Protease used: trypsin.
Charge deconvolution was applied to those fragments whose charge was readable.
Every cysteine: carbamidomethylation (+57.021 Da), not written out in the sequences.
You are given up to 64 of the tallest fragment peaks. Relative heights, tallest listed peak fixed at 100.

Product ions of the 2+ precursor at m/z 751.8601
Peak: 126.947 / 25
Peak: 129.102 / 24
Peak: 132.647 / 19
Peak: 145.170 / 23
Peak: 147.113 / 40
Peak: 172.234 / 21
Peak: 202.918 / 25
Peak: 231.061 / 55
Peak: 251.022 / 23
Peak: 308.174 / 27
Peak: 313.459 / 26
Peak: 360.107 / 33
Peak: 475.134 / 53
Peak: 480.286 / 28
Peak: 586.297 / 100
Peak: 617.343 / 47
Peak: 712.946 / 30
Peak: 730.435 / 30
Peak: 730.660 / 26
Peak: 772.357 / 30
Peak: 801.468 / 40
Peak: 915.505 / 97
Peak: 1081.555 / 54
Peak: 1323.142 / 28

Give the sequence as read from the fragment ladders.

The precursor is at m/z 751.8601, its charge is 2+, and its neutral mass is 1501.706 Da.

Take water plus a proton (19.018) as the start and read the y series from the C-terminus:
y1 147.113: +128.095 = K
y? 480.286: +333.173 = residues left unassigned
y? 617.343: +137.057 = H
y? 730.435: +113.092 = L/I
y? 801.468: +71.033 = A
y? 915.505: +114.037 = N
The last y ion falls 587.21 short of MH+, which corresponds to residues left unassigned

The b-ion series, read from the N-terminus, with a start of 1.007 (one proton):
b2 231.061: +230.054 = a mass that would fit D + D
b3 360.107: +129.046 = E
b4 475.134: +115.027 = D

Given the precursor mass, the b ion at 475.134 and the y ion at 915.505 break bonds that are 113.08 apart: L/I

Putting the steps together: <gap 230.054>EDLNALH<gap 333.173>K. This is not a full sequence. Mass does not tell L from I, so L stands for either.

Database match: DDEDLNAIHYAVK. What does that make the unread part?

DD weighs 230.054, for the gap of 230.054.
YAV weighs 333.169, for the gap of 333.173.
Calculated mass 1501.705 Da; observed 1501.706 Da.

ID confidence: 0.99
Ion assignments:
ion	m/z
y1-18	129.102
y1	147.113
b2	231.061
b3	360.107
b4	475.134
y4	480.286
y5	617.343
y6	730.435
y7	801.468
y8	915.505